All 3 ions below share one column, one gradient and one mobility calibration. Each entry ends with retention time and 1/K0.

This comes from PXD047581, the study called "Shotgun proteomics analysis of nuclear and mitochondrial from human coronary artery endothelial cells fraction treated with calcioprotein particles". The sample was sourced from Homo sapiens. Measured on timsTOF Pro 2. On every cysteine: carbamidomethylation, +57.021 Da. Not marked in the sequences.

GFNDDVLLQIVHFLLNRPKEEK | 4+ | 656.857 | 52.2 min | 0.888
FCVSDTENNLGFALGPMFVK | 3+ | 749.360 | 49.7 min | 0.971
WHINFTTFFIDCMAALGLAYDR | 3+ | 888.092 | 53.7 min | 0.976